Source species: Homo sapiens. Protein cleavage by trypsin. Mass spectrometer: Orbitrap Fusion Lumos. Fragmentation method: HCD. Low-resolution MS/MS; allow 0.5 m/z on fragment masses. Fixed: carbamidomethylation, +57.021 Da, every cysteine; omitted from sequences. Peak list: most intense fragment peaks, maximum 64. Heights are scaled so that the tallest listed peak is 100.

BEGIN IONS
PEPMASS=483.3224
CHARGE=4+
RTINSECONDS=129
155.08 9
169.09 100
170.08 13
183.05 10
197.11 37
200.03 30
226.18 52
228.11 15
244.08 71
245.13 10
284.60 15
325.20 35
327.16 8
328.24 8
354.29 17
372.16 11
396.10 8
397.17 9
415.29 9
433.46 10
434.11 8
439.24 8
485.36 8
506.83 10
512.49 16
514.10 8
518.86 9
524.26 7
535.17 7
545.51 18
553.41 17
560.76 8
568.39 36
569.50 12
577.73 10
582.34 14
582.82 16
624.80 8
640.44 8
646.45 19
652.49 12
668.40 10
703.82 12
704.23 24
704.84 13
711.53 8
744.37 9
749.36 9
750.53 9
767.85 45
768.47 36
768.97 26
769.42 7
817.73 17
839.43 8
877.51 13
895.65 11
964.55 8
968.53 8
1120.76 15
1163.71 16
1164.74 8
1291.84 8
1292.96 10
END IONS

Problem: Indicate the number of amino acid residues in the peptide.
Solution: Residue count: 18.

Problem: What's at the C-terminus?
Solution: Lysine, i.e. K.

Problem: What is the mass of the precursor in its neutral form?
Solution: It is 1929.260 Da, since (m/z − 1.00728) × 4 gives that value.

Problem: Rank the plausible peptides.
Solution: AKPVKASKPKKAKPVKPK (very strong, 99%)

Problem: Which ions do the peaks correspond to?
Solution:
mz,ion
244.08,y2
226.18,y2-H2O
767.85,y14 2+
568.39,y5
200.03,b2
704.23,y13 2+
545.51,y15 3+
354.29,y3-H2O
817.73,y15 2+
512.49,y9 2+ or y14 3+
582.82,b11 2+
1163.71,b11
1120.76,y10
877.51,y8-H2O
569.50,y5 M+1
372.16,y3
895.65,y8
668.40,y12 2+
183.05,b2-NH3
577.73,y16 3+
750.53,y7-NH3
1164.74,b11 M+1
560.76,y10 2+
396.10,b4
624.80,y11 2+
524.26,b5

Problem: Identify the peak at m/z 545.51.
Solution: m/z 545.51 is labelled y15 3+, which refers to the last 15 residues (VKASKPKKAKPVKPK), charge 3+.

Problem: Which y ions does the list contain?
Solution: y2, y3, y5, y8, y10, y11, y12, y13, y14, y15 and y16.

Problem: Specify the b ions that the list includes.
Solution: b2, b4, b5 and b11.